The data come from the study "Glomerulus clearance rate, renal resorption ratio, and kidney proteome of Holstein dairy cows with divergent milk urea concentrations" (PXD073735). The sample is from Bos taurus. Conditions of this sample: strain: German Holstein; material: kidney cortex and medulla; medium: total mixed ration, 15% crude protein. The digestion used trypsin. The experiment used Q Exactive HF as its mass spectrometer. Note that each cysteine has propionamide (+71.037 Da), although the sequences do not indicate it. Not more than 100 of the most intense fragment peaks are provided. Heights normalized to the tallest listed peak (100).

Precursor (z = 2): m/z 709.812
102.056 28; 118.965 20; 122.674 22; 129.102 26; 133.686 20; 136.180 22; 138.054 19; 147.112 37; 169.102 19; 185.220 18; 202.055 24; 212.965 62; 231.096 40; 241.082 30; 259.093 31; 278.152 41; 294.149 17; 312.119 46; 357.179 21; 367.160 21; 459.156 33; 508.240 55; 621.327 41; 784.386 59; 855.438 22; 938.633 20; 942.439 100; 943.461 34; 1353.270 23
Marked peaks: 147.112 (y1 +K), 278.152 (y2 +M), 508.240 (y4 +TE), 621.327 (y5 +I), 784.386 (y6 +Y), 855.438 (y7 +A), 259.093 (b2 +EE), 129.102 (y1-H2O), 241.082 (b2-H2O), 312.119 (b3-H2O), 459.156 (b4-H2O), 102.056 (a1), 231.096 (a2)
Possible identities:
  EEAM(+15.99)SAYITEMK [confident]
Modifications: oxidation on M4
Share of listed intensity explained: 52%
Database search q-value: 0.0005
Source protein: Acyl-CoA-binding domain-containing protein 4 (ACBD4, Q2KHT9)
Location: 82-93
Species: Bos taurus